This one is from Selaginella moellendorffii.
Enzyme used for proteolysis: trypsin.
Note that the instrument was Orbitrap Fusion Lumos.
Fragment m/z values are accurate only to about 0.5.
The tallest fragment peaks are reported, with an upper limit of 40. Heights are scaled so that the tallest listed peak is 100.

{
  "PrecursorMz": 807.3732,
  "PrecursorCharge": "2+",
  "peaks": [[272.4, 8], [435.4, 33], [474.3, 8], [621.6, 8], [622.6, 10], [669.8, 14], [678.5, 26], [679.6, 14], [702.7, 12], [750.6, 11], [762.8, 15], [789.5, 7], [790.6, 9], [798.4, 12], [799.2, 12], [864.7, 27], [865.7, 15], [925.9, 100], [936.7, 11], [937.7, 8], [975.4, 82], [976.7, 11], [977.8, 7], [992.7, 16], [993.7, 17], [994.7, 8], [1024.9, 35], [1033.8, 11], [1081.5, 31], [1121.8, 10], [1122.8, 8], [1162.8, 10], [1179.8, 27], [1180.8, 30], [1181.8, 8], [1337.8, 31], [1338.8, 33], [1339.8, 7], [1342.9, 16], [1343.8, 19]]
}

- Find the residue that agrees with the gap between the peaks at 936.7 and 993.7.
  Taking the difference yields 57.0, in agreement with glycine (G), residue mass 57.0.

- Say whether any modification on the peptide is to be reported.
  None.

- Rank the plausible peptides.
  YISEEQWGWYPR - 0.99

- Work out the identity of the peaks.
  272.4: y2 | 435.4: y3 | 621.6: y4 | 678.5: y5 | 864.7: y6 | 992.7: y7 | 1121.8: y8 | 1337.8: y10 | 669.8: y10++ | 622.6: b5 | 750.6: b6 | 936.7: b7 | 993.7: b8 | 1179.8: b9 | 1342.9: b10 | 1162.8: b9-NH3 | 798.4: precursor-H2O++ | 679.6: y5 isotope | 865.7: y6 isotope | 937.7: b7 isotope | 994.7: b8 isotope | 1122.8: y8 isotope | 1338.8: y10 isotope

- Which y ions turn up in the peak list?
  y2, y3, y4, y5, y6, y7, y8 and y10.

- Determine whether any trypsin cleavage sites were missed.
  None were missed.

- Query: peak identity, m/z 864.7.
  Peak at m/z 864.7, assigned y6: the last 6 residues (WGWYPR), charge 1+.

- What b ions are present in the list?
  b5, b6, b7, b8, b9 and b10.